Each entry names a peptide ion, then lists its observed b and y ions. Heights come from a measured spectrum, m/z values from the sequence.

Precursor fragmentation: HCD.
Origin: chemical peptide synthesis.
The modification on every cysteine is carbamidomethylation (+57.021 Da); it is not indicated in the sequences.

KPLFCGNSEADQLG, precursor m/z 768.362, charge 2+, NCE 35
189.123	734	y2
226.155	500	b2
339.239	390	b3
452.721	168	b8^2
486.307	610	b4
503.246	115	y5
517.242	261	b9^2
552.761	162	b10^2
610.274	281	b11^2
646.338	441	b5
674.304	108	b12^2
703.360	280	b6
817.403	620	b7
904.435	658	b8
1033.477	999	b9
1104.514	574	b10
1219.541	902	b11
1347.600	333	b12

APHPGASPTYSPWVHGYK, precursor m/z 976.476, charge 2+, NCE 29
306.156	999	b3
367.198	246	y3
504.257	414	y4
603.325	227	y5
823.902	418	y15^2
886.457	289	y7
892.431	893	y16^2
973.489	207	y8
1334.653	397	y11
1448.696	167	b14
1549.743	257	y14
1646.796	560	y15

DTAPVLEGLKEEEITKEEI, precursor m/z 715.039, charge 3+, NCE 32
132.102	187	y1
217.082	399	b2
288.119	75	b3
385.172	53	b4
518.282	243	y4
619.330	969	y5
624.322	47	y10^2
709.375	219	y12^2
732.414	112	y6
773.896	281	y13^2
830.438	688	y14^2
861.456	62	y7
879.972	196	y15^2
928.499	999	y16^2
964.017	250	y17^2
990.499	50	y8
1119.542	72	y9

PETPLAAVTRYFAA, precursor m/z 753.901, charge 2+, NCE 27
161.092	59	y2
227.103	637	b2
308.160	23	y3
328.150	980	b3
518.793	54	b10^2
538.287	79	b5
590.330	272	y11^2
600.325	101	b11^2
609.324	130	b6
627.325	49	y5
640.854	212	y12^2
673.859	158	b12^2
680.361	84	b7
709.377	171	b13^2
728.373	184	y6
779.430	39	b8
827.441	202	y7
880.477	27	b9
898.478	369	y8
969.515	319	y9
1036.579	31	b10
1082.599	83	y10
1179.652	999	y11
1199.642	31	b11
1280.700	238	y12
1409.742	45	y13

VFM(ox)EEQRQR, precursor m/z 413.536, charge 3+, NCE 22
175.119	5	y1
230.143	2	y3^2
247.144	79	b2
294.172	40	y4^2
358.694	22	y5^2
394.180	11	b3
423.215	108	y6^2
496.733	898	y7^2
523.222	3	b4
570.267	999	y8^2
587.337	2	y4
652.265	3	b5

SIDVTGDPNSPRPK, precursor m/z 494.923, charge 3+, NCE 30
147.113	34	y1
201.123	490	b2
244.166	90	y2
249.163	12	y4^2
316.150	548	b3
349.701	9	y6^2
398.227	879	y7^2
400.267	22	y3
415.219	27	b4
455.741	98	y8^2
484.251	182	y9^2
497.319	290	y4
516.266	6	b5
534.775	747	y10^2
641.823	684	y12^2
688.315	6	b7
698.394	146	y6
795.447	999	y7
910.474	71	y8
967.496	190	y9
1068.543	192	y10